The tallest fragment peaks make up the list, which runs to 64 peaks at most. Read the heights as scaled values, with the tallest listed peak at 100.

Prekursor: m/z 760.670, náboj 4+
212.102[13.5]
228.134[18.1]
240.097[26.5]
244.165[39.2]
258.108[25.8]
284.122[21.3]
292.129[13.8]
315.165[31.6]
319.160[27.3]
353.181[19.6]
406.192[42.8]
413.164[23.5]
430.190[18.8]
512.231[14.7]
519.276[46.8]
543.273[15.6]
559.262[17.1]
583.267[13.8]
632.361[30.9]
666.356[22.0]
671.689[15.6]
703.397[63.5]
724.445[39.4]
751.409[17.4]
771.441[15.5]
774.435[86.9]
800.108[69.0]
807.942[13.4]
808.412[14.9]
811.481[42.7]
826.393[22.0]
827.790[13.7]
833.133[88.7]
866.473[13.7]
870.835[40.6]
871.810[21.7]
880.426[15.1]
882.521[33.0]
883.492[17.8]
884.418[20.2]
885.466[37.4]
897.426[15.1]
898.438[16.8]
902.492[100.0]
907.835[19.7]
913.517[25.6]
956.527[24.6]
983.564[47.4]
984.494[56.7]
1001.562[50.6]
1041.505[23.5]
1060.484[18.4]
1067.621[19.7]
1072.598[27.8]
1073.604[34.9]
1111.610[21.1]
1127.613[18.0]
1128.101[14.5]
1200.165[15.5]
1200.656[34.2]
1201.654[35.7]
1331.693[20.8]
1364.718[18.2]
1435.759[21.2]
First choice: ATEQLVSDILRQALAVGYQTASPNRIPK
Reliability: 0.99
PTMs: none; Chemical formula: C133H223N39O42
Ions assigned:
228.134,internal AVG
244.165,y2
284.122,b3-H2O
413.164,b4-NH3
430.190,b4
543.273,b5
666.356,y12^2+
724.445,y6
751.409,y14^2+
800.108,y22^3+
807.942,y15^2+
811.481,y7
826.393,b8-H2O
833.133,y23^3+
870.835,y24^3+
882.521,y8
883.492,b17^2+
913.517,y25^3+
956.527,y26^3+
983.564,y9
1111.610,y10
1331.693,y12

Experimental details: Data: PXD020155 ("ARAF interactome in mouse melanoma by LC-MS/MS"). The origin of the sample is Mus musculus. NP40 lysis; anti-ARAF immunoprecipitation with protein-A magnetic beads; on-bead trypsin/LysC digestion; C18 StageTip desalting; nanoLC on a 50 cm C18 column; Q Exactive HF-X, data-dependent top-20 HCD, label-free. The sample: strain: NRAS-mutated mouse melanoma cells; material: cultured melanoma cells; medium: HAM F-12 with 10% fetal bovine serum; extract: anti-ARAF immunoprecipitation, on-bead tryptic digest. Protein digestion was performed with trypsin. Note that the data were acquired on Q Exactive HF-X with HCD fragmentation.